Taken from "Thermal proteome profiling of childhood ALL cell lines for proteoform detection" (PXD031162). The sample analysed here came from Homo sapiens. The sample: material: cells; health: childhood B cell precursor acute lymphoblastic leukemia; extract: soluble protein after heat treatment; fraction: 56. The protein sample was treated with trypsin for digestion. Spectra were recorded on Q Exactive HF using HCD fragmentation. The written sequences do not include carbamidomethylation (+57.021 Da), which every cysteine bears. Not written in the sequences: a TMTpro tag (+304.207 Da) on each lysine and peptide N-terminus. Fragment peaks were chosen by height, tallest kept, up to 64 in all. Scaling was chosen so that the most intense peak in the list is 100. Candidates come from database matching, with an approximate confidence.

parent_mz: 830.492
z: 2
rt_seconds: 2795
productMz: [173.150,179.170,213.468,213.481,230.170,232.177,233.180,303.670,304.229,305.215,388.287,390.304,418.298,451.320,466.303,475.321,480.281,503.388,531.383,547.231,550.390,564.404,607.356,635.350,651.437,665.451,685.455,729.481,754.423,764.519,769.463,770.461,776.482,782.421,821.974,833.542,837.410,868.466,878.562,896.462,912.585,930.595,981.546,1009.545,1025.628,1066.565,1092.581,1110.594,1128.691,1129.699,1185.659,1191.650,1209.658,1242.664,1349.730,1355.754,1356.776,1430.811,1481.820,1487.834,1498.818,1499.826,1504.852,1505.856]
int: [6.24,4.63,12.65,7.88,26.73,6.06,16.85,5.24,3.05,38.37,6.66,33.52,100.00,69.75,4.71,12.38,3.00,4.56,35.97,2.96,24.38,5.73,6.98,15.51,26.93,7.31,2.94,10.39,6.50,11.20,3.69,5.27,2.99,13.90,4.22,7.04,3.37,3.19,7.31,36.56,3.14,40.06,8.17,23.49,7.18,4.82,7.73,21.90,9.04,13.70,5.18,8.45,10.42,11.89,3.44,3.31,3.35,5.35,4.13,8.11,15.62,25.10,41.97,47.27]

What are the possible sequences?
LGCFNLTVK
Posterior probability: 99%

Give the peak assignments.
- y1, 451.32
- y2, 550.39
- y3, 651.44
- y4, 764.52
- y5, 878.56
- y6, 1025.63
- y7, 1185.66
- b1, 418.30
- b2, 475.32
- b3, 635.35
- b4, 782.42
- b5, 896.46
- b6, 1009.55
- b7, 1110.59
- b8, 1209.66
- b7-H2O, 1092.58
- b8-H2O, 1191.65
- a1, 390.30
- a3, 607.36
- a4, 754.42
- a5, 868.47
- a6, 981.55
- precursor-NH3++, 821.97
- whole tag, 305.22
Further peaks fit a co-eluting peptide: ILPTPPATLK (2+, m/z 830.04): b2 531.38, y2 564.40, y3 665.45, b4 729.48, y5 833.54, y6 930.60, y8 1128.69